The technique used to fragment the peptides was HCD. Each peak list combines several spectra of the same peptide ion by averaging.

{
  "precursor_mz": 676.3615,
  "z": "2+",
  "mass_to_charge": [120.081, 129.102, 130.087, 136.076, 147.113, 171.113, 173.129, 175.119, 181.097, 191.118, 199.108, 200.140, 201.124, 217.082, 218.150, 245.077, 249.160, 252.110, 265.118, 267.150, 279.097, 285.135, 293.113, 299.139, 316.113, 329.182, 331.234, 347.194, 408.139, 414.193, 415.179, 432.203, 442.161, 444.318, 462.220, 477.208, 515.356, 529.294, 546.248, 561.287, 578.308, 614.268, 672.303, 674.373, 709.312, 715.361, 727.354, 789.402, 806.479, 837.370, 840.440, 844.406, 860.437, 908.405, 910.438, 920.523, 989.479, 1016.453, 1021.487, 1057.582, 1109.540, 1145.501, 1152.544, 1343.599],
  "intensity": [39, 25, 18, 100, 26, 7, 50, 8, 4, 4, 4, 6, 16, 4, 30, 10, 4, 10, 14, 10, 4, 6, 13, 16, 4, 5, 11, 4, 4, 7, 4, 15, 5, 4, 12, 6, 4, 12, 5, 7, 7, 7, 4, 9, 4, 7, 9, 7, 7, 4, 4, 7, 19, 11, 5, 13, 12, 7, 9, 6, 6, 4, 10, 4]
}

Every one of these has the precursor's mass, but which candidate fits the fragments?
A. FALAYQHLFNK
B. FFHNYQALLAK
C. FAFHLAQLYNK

FFHNYQALLAK, labeled B. b and y ion matches: 1 for A, 15 for B and 1 for C.

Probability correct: 99%
Peak assignments:
* 136.08 = Imm-Y
* 120.08 = Imm-F
* 218.15 = y(2)
* 147.11 = y(1)
* 129.10 = y(1)-H2O
* 130.09 = y(1)-NH3
* 201.12 = y(2)-NH3
* 432.20 = b(3)
* 920.52 = y(8)
* 529.29 = y(9)++
* 908.41 = b(7)
* 331.23 = y(3)
* 252.11 = HN internal
* 267.15 = a(2)
* 1021.49 = b(8)
* 806.48 = y(7)
* 414.19 = b(3)-H2O
* 477.21 = NYQA internal
* 200.14 = y(2)-H2O
* 285.14 = FH internal
* 1057.58 = y(9)
* 546.25 = b(4)
* 515.36 = y(5)
* 444.32 = y(4)
* 709.31 = b(5)
* 837.37 = b(6)
* 415.18 = HNY internal